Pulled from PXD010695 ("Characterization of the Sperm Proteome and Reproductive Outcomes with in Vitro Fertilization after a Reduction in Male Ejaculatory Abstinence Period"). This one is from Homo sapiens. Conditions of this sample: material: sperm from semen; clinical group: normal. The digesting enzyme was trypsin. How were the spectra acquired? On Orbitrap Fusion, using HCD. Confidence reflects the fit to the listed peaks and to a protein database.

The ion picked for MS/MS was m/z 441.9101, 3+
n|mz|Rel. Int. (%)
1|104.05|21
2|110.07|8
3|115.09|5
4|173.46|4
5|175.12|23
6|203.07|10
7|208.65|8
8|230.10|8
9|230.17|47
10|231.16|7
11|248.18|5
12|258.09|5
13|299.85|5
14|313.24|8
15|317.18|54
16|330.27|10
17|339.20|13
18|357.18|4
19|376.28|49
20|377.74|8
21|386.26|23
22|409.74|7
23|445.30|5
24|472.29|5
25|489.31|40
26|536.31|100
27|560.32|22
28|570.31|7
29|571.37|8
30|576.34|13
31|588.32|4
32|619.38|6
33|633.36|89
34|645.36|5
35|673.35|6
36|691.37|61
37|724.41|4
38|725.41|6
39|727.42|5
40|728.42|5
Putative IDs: {"MK(tmt)SDPC(cam)K(tmt)": "firm, 98%"}
PTMs: a TMT 6/10/11-plex tag on K2, carbamidomethylation on C6 and a TMT 6/10/11-plex tag on K7
Elemental formula: C50[13C]8H100N12[15N]2O16S2
Calculated mass: 1322.7092 Da
Mass error: -0.6 ppm
Cleavages seen: 5 of 6
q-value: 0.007
Organism: Homo sapiens
Residues whose order the peaks leave open: M1-K2
Ion assignments:
imm(M): 104.05
internal SD: 203.07
internal PC(cam)-CO: 230.10
whole tag: 230.17
internal PC(cam): 258.09
y3^2: 317.18
y1: 376.28
internal K(tmt)S: 445.30
b2: 489.31
y2: 536.31
internal K(tmt)SD: 560.32
b3: 576.34
y3: 633.36
b4-H2O: 673.35
b4: 691.37